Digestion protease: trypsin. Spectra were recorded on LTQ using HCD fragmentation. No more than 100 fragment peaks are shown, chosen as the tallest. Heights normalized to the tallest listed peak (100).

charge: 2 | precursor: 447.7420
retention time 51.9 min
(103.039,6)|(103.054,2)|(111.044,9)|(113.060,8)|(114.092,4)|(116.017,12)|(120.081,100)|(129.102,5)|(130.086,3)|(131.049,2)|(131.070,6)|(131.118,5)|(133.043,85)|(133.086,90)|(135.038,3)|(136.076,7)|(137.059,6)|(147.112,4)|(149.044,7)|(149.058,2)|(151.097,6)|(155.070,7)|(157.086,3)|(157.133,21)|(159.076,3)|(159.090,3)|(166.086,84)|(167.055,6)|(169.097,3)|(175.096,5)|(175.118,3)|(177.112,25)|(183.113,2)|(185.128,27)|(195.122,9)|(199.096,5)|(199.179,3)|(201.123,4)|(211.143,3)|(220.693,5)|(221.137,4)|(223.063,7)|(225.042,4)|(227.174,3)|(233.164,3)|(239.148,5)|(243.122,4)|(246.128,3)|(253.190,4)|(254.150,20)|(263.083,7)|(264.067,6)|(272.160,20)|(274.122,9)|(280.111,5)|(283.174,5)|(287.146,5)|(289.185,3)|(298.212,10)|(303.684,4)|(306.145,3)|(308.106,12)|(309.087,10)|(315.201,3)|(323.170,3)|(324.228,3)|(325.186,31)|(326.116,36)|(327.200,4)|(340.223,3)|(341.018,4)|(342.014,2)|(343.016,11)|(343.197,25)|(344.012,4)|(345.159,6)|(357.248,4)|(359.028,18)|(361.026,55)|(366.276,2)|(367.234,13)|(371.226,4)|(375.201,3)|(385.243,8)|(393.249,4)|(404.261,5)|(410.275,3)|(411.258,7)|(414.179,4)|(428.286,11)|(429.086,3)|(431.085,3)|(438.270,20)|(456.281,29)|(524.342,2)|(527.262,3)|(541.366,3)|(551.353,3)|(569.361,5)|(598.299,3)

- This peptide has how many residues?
  Residue count: 8.

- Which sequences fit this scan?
  LALSALC(+57.02)F
Reliability: 99%
Competing matches: none

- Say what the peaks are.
  166.086 [y1] | 326.116 [y2] | 185.128 [b2] | 298.212 [b3] | 385.243 [b4] | 456.281 [b5] | 569.361 [b6] | 308.106 [y2-H2O] | 367.234 [b4-H2O] | 438.270 [b5-H2O] | 551.353 [b6-H2O] | 157.133 [a2] | 357.248 [a4] | 428.286 [a5] | 254.150 [int(ALS-H2O)] | 272.160 [int(ALS)] | 343.197 [int(ALSA)] | 345.159 [int(ALC(+57.02))] | 120.081 [imm(F)] | 133.043 [imm(C(cam))]

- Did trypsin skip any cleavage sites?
  Zero missed sites.

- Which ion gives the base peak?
  Assignment for m/z 120.081: imm(F), i.e. the immonium ion of phenylalanine.